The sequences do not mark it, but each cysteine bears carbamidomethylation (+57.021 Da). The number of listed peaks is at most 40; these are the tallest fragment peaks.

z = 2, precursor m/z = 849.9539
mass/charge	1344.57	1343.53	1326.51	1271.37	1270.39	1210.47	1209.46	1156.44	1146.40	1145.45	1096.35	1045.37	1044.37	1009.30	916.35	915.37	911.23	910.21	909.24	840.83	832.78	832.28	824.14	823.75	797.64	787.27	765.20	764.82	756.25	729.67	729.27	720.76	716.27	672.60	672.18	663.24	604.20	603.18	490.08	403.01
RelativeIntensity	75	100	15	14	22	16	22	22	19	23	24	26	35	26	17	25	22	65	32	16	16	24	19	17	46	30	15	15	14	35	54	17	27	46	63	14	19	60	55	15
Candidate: AVANPTTEQAILSEVR
Confidence: confident, 99%
Modified residues: none; Source protein: Heme A synthase (ctaA, B5ZXY9); Position in protein: 2-17
Interpreted peaks:
y3: 403.01
y4: 490.08
y5: 603.18
y6: 716.27
y7: 787.27
y8: 915.37
y9: 1044.37
y10: 1145.45
y12: 1343.53
y12^2: 672.18
y13^2: 729.27
y14^2: 765.20
b11: 1096.35
b12: 1209.46
y12-NH3: 1326.51
y12-H2O^2: 663.24
precursor-H2O^2: 840.83
y5 13C: 604.20
y8 13C: 916.35
y9 13C: 1045.37
y10 13C: 1146.40
b12 13C: 1210.47
y12 13C: 1344.57

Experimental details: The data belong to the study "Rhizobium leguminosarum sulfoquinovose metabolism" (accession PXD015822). Biological source: Rhizobium cf. leguminosarum. Conditions of this sample: material: whole cell lysate; treatment: sulfoquinovose. The sample was digested using trypsin. Instrument: LTQ Orbitrap Elite; fragmentation: CID. Fragments were measured at unit resolution, so match them within 0.5 m/z.